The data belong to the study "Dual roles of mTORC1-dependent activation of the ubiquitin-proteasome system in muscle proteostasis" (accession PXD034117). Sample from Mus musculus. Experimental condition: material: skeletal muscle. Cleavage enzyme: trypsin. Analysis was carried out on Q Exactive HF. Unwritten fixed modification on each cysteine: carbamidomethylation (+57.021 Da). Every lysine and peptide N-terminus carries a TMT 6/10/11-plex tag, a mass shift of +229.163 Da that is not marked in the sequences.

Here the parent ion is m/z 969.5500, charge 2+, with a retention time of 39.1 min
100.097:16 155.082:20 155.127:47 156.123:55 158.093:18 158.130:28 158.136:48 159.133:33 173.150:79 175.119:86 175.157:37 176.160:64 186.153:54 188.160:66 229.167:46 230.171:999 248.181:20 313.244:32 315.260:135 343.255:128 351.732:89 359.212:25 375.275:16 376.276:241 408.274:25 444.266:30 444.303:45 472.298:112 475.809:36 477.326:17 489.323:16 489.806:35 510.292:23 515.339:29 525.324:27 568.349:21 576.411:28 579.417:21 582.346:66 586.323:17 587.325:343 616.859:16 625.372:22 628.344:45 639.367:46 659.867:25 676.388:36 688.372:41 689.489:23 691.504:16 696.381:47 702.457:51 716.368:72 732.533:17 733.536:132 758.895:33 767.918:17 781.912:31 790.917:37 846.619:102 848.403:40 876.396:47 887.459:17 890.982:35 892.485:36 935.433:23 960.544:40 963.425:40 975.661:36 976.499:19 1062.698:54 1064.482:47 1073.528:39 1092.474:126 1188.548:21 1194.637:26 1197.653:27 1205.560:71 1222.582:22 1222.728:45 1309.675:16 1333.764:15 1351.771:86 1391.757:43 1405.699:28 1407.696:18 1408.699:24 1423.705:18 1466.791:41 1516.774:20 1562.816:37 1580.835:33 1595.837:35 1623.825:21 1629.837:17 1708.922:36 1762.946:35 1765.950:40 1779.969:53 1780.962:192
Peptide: LEDECSELKK
Estimated probability: 99%
Chemical formula: C75[13C]12H147N16[15N]3O27S
Mass error: +5.5 ppm
Measured neutral mass: 1937.085 Da
Stretches of unproven order: none
Matched peaks:
tag ion	230.171
a1	315.260
b1	343.255
y1	376.276
a2	444.303
b2	472.298
b3	587.325
y7^2+	676.388
a4	688.372
b4	716.368
y2	733.536
b9^2+	781.912
y3	846.619
a5	848.403
b5	876.396
a6	935.433
prec-18^2+	960.544
b6	963.425
y4	975.661
y5	1062.698
a7	1064.482
b7	1092.474
b8	1205.560
y6	1222.728
y7-18	1333.764
y7	1351.771
y8	1466.791
b9	1562.816
y9	1595.837